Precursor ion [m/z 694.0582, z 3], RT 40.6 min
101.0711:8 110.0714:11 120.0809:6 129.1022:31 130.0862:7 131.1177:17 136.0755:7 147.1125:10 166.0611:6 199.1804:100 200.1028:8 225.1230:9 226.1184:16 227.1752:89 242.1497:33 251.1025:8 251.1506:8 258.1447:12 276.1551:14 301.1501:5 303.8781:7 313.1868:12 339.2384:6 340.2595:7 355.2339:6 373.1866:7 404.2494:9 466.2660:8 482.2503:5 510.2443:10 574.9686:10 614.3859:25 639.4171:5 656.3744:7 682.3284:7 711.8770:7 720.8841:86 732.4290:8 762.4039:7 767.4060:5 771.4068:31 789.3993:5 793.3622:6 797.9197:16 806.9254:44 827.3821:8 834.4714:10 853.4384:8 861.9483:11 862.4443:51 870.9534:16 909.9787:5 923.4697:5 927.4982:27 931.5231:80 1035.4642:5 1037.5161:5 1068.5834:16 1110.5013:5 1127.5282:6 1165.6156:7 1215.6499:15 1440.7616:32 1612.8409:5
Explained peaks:
147.11	y1 +K
276.16	y2 +E
404.25	y3 +K
614.39	y5 +PL
834.47	y7 +GY
931.52	y8 +P
466.27	y8^2
1068.58	y9 +H
1215.65	y10 +F
1440.76	y12 +PQ
720.88	y12^2
771.41	y13^2 +T
1612.84	y14 +A
806.93	y14^2
870.95	y15^2 +Q
927.50	y16^2 +L
227.18	b2 +LL
340.26	b3 +L
129.10	y1-H2O
130.09	y1-NH3
258.14	y2-H2O
711.88	y12-H2O^2
762.40	y13-H2O^2
797.92	y14-H2O^2
861.95	y15-H2O^2
862.44	y15-NH3^2
199.18	a2
200.10	QA internal
226.12	PQ internal
242.15	LQ internal
301.15	QAT internal
313.19	LQA internal
339.24	PLK internal
355.23	LLQ internal
373.19	PQF internal
510.24	PQFH internal
656.37	PGYPLK internal
101.07	Imm-Q
110.07	Imm-H
120.08	Imm-F
136.08	Imm-Y
Possible sequences:
1) LLLQATPQFHPGYPLKEK [0.99]
Molecular formula: C99H154N24O25
Monoisotopic mass: 2079.1517 Da
Share of listed intensity explained: 85%
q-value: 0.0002
Protein match: Titin (TTN, Q8WZ42)
Protein positions: 31547-31564
Protein's organism: Homo sapiens

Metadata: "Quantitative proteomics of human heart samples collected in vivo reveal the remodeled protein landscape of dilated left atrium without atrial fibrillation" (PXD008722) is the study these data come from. The sample originates from Homo sapiens. Conditions of this sample: material: right atrium biopsy; clinical group: mitral valve regurgitation; fraction: 6. Proteolysis: trypsin. The spectra come from Q Exactive, and fragmentation was by HCD.